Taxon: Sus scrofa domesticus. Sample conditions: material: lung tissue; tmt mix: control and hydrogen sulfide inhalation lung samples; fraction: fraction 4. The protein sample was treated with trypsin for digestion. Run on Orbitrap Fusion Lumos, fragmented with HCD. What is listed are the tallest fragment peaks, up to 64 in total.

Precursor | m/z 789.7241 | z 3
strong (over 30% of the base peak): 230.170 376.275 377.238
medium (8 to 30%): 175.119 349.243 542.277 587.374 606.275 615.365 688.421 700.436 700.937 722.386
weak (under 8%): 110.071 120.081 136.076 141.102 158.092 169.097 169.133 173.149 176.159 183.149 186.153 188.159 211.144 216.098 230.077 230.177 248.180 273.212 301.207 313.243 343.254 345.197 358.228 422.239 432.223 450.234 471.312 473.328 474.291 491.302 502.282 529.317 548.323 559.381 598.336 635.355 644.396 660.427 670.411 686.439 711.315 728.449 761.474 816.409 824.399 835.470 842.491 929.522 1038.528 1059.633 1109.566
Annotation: y1 +R = 175.119; y6 = 711.315; y7 +L = 824.399; y9 +TL = 1038.528; y10 +A = 1109.566; b3 +(+229.16)-NM(+15.99)D = 606.275; b5 +PL = 816.409; y1-NH3 = 158.092; b3-CH4SO = 542.277; imm(H) = 110.071; tag ion = 230.170
Best candidate: (+229.16)-NM(+15.99)DPLNDNVATLLHQSS(-18.01)DR
Confidence in the match: 15%
Alternatives: (+229.16)-NM(+15.99)DPLNDNVATLLHQS(-18.01)SDR (prob. 15%); (+229.16)-NM(+15.99)DPLNDNVATLLHQSSD(-18.01)R (prob. 10%)